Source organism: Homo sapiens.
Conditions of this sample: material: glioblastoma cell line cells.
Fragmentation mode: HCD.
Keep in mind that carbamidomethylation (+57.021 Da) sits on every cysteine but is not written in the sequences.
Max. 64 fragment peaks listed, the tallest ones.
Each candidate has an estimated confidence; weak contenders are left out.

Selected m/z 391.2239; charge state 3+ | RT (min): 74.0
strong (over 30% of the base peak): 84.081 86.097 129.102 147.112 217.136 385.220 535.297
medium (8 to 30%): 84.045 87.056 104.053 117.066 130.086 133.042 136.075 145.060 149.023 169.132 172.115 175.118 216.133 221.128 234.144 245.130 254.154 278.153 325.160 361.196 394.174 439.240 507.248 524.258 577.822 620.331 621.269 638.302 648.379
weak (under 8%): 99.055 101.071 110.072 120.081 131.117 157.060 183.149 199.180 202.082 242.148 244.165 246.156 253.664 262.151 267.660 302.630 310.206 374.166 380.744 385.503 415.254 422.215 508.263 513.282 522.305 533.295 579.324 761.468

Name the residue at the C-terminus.
Lysine, i.e. K.

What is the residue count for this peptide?
The peptide has 10 residues.

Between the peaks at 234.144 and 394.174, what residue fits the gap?
The observed gap, 160.030, agrees with the residue mass of cysteine (C) with carbamidomethylation, 160.031.

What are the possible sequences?
* QGRPIILCSK	99%

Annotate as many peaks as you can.
84.045 → imm(Q-NH3)
84.081 → imm(K-NH3)
86.097 → imm(L/I)
101.071 → a1
129.102 → y1-H2O
130.086 → y1-NH3
133.042 → imm(C(cam))
147.112 → y1
216.133 → y2-H2O
234.144 → y2
245.130 → y4-H2O 2+
267.660 → b5-H2O 2+
325.160 → b3-NH3
380.744 → b7-H2O 2+
385.220 → parent-H2O 3+
394.174 → y3
422.215 → b4-NH3
439.240 → b4
513.282 → b9 2+
522.305 → y9 2+
535.297 → b5-NH3
648.379 → b6-NH3
761.468 → b7-NH3

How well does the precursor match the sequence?
By calculation the m/z is 391.2254, which means an error of -3.8 ppm.